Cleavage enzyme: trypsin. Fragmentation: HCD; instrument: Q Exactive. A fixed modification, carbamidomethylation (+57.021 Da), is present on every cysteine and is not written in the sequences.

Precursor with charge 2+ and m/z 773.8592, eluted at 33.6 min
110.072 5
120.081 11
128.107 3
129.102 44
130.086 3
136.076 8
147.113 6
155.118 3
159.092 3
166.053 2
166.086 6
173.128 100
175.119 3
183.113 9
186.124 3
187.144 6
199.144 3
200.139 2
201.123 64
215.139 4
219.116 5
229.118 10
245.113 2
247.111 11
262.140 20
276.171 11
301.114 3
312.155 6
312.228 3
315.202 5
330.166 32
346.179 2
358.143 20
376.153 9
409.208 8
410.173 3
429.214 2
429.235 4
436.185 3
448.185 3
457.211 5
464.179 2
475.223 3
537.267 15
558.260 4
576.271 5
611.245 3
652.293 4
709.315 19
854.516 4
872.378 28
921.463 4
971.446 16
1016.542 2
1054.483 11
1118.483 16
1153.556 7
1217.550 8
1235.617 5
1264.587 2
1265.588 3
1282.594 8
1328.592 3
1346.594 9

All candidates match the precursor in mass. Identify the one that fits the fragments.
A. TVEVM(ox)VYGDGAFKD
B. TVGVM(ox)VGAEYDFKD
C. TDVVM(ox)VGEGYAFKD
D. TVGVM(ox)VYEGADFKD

Best fit: A
Count the b and y ions that match: 14 for A, 4 for B, 2 for C and 5 for D.

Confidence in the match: 0.99
Identified fragments: 262.14 is y2, 409.21 is y3, 537.27 is y5, 652.29 is y6, 709.32 is y7, 872.38 is y8, 971.45 is y9, 1118.48 is y10, 1217.55 is y11, 1346.59 is y12, 201.12 is b2, 330.17 is b3, 429.24 is b4, 576.27 is b5, 245.11 is y2-NH3, 1054.48 is y10-CH4SO, 1153.56 is y11-CH4SO, 1282.59 is y12-CH4SO, 1328.59 is y12-H2O, 183.11 is b2-H2O, 312.16 is b3-H2O, 558.26 is b5-H2O, 173.13 is a2, 219.12 is int VM(ox)-CO, 229.12 is int VE, 247.11 is int VM(ox), 276.17 is int FK, 301.11 is int GDGA, 346.18 is int VM(ox)V, 358.14 is int EVM(ox)-H2O, 376.15 is int EVM(ox), 410.17 is int M(ox)VY, 475.22 is int VEVM(ox), 120.08 is Imm-F, 136.08 is Imm-Y